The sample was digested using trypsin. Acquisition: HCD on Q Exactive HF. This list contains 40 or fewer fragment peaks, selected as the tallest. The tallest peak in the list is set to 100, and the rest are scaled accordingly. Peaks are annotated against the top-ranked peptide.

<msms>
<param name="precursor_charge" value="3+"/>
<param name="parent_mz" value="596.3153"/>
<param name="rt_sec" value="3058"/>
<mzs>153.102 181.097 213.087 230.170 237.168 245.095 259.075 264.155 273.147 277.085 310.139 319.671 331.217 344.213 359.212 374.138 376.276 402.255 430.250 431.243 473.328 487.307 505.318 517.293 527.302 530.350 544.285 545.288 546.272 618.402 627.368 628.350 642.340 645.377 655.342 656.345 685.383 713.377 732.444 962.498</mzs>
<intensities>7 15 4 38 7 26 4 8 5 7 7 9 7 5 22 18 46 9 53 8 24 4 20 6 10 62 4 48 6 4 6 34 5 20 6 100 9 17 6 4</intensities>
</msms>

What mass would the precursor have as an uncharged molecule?
Computed: 1785.924 Da. Method: (m/z − 1.00728) × 3.

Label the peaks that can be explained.
- y(1), 376.276
- y(2), 473.328
- y(2) 2+, 237.168
- y(3), 530.350
- y(4), 645.377
- b(1), 359.212
- b(2), 430.250
- b(3), 527.302
- b(4), 656.345
- y(4)-H2O, 627.368
- y(4)-NH3, 628.350
- a(1), 331.217
- a(2), 402.255
- int(PM(+15.99)), 245.095
- int(M(+15.99)E-H2O), 259.075
- int(M(+15.99)E), 277.085
- int(EPM(+15.99)), 374.138
- whole tag, 230.170

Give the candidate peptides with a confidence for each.
(+229.16)-EAPEPM(+15.99)ELDGPK(+229.16), probability 99%